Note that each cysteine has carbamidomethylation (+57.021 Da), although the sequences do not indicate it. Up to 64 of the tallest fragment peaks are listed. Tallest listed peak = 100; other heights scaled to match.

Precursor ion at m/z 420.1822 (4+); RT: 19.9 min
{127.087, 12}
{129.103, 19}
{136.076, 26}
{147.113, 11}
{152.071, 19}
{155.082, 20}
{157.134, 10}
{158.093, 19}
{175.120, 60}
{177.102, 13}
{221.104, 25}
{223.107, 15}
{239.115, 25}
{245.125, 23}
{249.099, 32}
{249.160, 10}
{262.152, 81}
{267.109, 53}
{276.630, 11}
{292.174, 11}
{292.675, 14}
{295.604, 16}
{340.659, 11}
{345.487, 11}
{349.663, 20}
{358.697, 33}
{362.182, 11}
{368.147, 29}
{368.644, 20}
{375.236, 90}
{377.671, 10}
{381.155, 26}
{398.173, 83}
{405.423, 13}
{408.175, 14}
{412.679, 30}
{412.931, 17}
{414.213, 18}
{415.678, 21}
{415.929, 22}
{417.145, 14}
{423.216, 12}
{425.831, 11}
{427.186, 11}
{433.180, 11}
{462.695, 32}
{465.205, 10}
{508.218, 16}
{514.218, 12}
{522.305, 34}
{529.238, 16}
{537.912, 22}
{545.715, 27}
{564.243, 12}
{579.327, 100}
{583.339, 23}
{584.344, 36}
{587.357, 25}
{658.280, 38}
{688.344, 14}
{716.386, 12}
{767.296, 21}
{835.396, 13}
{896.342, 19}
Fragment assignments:
mz,ion
175.120,y1 +R
262.152,y2 +S
375.236,y3 +I
522.305,y4 +F
579.327,y5 +G
716.386,y6 +H
358.697,y6(2+)
514.218,y12(3+)
267.109,b2 +HE
276.630,b4(2+) +ER
340.659,b5(2+) +Q
398.173,b6(2+) +D
158.093,y1-NH3
245.125,y2-NH3
249.099,b2-H2O
239.115,a2
415.678,precursor-H2O(4+)
415.929,precursor-NH3(4+)
414.213,internal-ERQ
529.238,internal-ERQD
Sequence: HEERQDEHGFISR plus a calcium ion in place of two protons (+37.947 Da), site not determined
Confidence: 90%
Protein: Alpha-crystallin B chain (CRYAB, P02511)
Taxon: Homo sapiens
Observed mass: 1676.700 Da

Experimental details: Sample species: Homo sapiens. Experimental condition: material: lens fiber cells; extract: urea-insoluble fraction. Protease used: trypsin. The spectra come from Q Exactive, and fragmentation was by HCD.